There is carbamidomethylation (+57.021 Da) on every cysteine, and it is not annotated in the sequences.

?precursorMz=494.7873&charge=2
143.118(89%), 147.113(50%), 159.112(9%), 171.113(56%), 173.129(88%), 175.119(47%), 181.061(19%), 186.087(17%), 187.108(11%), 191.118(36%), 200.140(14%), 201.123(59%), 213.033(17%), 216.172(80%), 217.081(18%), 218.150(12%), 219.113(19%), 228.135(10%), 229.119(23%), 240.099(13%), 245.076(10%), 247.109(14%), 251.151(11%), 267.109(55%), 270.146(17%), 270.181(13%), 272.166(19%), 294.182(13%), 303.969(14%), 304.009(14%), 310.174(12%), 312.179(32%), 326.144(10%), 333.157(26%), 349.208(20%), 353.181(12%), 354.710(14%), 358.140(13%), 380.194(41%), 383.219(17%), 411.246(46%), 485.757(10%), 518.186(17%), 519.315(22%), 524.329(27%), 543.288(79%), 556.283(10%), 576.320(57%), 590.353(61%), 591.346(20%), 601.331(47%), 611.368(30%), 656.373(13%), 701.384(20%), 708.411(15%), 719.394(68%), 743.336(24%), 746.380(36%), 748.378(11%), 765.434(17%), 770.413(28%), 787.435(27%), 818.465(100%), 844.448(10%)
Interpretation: AVVEAGITTK [confident, 99%]
Calculated mass: 987.5601 Da | Precursor error: -0.0 ppm | Bond coverage: 6 of 9 | Organism: Bos taurus | Observed mass: 987.560 Da | Residues whose order the peaks leave open: A1-V2, G6-I7
Labelled peaks: y1 (147.113), y3 (349.208), y5 (519.315), y6 (590.353), y7 (719.394), y8 (818.465), b2 (171.113), b3 (270.181), y7-H2O (701.384), a2 (143.118)
Likely also present: FANLPNNAK/2 at m/z 494.76, with y2 (218.150), b2 (219.113), b3 (333.157), y5 (543.288), y6 (656.373), y7 (770.413)

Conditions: The sample originates from Bos taurus. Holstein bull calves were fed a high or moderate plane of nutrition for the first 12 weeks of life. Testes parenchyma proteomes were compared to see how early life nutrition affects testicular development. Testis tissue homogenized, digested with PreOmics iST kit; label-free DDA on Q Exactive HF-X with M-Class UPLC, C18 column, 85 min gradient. Sample details: material: testes parenchyma. Protease used: trypsin. Fragmentation | HCD.